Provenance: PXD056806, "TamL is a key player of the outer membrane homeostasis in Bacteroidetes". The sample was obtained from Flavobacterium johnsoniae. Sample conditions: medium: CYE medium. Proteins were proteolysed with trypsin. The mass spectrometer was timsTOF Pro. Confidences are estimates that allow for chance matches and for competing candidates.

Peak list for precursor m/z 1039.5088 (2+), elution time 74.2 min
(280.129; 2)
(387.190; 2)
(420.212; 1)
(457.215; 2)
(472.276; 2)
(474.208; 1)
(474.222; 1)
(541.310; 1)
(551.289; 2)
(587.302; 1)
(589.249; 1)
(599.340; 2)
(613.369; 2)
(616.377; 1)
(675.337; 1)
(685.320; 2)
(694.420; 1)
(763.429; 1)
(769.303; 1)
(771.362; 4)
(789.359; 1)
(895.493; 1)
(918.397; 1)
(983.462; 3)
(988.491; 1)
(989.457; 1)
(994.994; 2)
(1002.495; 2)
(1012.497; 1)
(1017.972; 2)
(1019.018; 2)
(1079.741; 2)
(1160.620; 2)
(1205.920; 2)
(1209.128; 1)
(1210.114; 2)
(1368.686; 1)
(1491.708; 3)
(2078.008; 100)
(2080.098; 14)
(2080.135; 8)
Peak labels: y5 616.377, y9 1160.620, y12 +DSE 1491.708, b6 587.302, b8 +DS 789.359, b9 +E 918.397, p 2078.008
Proposed peptides:
- LSDSLADSESYFFAEIKR (low, 60%)
Measured neutral mass: 2077.003 Da